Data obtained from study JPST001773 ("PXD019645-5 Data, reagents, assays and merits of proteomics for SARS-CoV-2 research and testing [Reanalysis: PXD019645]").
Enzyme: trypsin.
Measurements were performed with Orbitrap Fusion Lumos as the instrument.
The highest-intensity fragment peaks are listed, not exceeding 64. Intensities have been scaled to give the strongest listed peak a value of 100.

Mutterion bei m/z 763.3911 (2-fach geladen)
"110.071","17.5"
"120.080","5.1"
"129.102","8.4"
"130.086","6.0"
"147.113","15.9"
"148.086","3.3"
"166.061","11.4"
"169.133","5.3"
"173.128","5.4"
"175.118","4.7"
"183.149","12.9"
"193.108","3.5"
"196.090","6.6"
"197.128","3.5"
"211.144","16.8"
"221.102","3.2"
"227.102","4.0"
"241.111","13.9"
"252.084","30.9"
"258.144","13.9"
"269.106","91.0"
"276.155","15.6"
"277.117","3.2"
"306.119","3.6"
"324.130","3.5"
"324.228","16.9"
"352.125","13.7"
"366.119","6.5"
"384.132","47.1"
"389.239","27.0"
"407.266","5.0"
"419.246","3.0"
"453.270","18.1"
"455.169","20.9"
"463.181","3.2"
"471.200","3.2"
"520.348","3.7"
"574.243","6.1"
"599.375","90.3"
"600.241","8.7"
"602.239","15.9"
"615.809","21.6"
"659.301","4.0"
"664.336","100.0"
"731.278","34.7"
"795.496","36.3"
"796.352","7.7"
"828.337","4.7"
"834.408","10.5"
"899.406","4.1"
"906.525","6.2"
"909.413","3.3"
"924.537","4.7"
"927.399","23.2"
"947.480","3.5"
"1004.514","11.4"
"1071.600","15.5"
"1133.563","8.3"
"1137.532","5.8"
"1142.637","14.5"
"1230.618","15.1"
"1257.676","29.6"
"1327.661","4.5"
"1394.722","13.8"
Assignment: MHDAFEPVPILEK - almost certain
Formula: C70H108N16O20S
Calculated monoisotopic mass: 1524.7647 Da
Precursor mass error: +2.0 ppm
Precursor neutral mass: 1524.768 Da
Stretches of unproven order: P9-I10
Assignments: y1 at 147.113; y2 at 276.155; y3 at 389.239; y5 at 599.375; y7 at 795.496; y8 at 924.537; y9 at 1071.600; y10 at 1142.637; y11 at 1257.676; y12 at 1394.722; b2 at 269.106; b3 at 384.132; b4 at 455.169; b5 at 602.239; b6 at 731.278; b7 at 828.337; b8 at 927.399; b10 at 1137.532; y1-H2O at 129.102; y1-NH3 at 130.086; y2-H2O at 258.144; y8-H2O at 906.525; b3-H2O at 366.119; a2 at 241.111; a5 at 574.243; a8 at 899.406; internal PV-CO at 169.133; internal PI-CO at 183.149; internal PV at 197.128; internal PI at 211.144; internal EP at 227.102; internal FE at 277.117; internal HDA at 324.130; internal PIL at 324.228; internal PVPI at 407.266; internal PILE at 453.270; internal DAFE at 463.181; internal HDAF at 471.200; internal PVPIL at 520.348; imm. H at 110.071; imm. F at 120.080